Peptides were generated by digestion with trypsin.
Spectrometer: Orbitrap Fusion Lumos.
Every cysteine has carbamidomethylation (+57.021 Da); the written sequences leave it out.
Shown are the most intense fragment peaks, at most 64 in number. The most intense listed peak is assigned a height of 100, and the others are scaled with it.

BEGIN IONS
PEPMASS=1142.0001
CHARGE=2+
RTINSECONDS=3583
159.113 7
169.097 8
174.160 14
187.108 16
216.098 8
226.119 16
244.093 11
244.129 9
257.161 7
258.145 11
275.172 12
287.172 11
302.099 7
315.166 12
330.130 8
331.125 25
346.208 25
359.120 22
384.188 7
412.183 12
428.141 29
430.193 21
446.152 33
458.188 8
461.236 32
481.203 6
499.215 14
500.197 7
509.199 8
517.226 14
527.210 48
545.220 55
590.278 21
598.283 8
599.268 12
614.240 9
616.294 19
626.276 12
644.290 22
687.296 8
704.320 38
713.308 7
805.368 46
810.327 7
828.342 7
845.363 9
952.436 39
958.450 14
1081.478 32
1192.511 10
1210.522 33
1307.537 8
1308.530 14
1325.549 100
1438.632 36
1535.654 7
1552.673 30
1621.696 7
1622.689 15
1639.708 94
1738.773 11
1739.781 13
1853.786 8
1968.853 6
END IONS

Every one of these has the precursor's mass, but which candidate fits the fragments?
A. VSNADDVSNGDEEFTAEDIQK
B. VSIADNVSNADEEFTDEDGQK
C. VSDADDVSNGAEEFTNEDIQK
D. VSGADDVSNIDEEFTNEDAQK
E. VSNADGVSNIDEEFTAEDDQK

D
Looking at matched b and y ions, we get 2 for A, 2 for B, 2 for C, 22 for D and 3 for E.

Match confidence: 99%
Annotated peaks:
159.113,a2
169.097,b2-H2O
187.108,b2
216.098,int. TN
226.119,b3-H2O
244.093,int. NE
244.129,b3
257.161,y2-H2O
258.145,y2-NH3
275.172,y2
287.172,a4
302.099,int. ADD
315.166,b4
330.130,int. DDV
331.125,int. SGAD
346.208,y3
359.120,int. NED
412.183,b5-H2O
430.193,b5
461.236,y4
517.226,a6
527.210,b6-H2O
545.220,b6
590.278,y5
616.294,a7
626.276,b7-H2O
644.290,b7
687.296,y6-NH3
704.320,y6
713.308,b8-H2O
805.368,y7
828.342,b9-NH3
845.363,b9
952.436,y8
958.450,b10
1081.478,y9
1192.511,y10-H2O
1210.522,y10
1307.537,y11-H2O
1308.530,y11-NH3
1325.549,y11
1438.632,y12
1535.654,y13-NH3
1552.673,y13
1621.696,y14-H2O
1622.689,y14-NH3
1639.708,y14
1738.773,y15
1739.781,y15 M+1